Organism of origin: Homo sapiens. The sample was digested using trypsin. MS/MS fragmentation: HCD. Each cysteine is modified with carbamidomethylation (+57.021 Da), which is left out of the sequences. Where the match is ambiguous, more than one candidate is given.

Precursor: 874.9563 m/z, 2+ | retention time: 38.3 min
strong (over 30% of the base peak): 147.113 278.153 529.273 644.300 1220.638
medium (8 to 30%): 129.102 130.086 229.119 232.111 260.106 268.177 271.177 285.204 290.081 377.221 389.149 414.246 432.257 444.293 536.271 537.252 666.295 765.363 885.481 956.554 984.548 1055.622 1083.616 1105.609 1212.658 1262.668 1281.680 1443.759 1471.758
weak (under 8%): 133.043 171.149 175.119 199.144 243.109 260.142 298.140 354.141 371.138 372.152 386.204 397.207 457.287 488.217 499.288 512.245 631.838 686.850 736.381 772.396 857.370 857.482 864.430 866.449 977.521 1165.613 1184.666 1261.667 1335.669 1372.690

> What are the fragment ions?
147.113 y1 +K; 278.153 y2 +M; 377.221 y3 +V; 537.252 y4 +C; 666.295 y5 +E; 765.363 y6 +V; 864.430 y7 +V; 977.521 y8 +L; 1105.609 y9 +K; 1220.638 y10 +D; 1335.669 y11 +D; 285.204 b2 +KR; 414.246 b3 +E; 529.273 b4 +D; 644.300 b5 +D; 772.396 b6 +K; 885.481 b7 +L; 984.548 b8 +V; 1083.616 b9 +V; 1212.658 b10 +E; 1372.690 b11 +C; 686.850 b11²⁺; 1471.758 b12 +V; 736.381 b12²⁺; 129.102 y1-H2O; 130.086 y1-NH3; 260.142 y2-H2O; 268.177 b2-NH3; 512.245 b4-NH3; 857.482 a7; 956.554 a8; 1055.622 a9; 1184.666 a10; 1443.759 a12; 866.449 precursor-NH3²⁺; 171.149 int(VV-CO); 199.144 int(VV); 229.119 int(VE); 232.111 int(CV-CO); 260.106 int(CV); 290.081 int(EC); 371.138 int(VEC-H2O); 389.149 int(VEC); 488.217 int(VVEC); 133.043 imm(C(cam))

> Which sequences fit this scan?
#1 KREDDKLVVECVMK: secure, 99%

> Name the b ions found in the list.
b2, b3, b4, b5, b6, b7, b8, b9, b10, b11 and b12.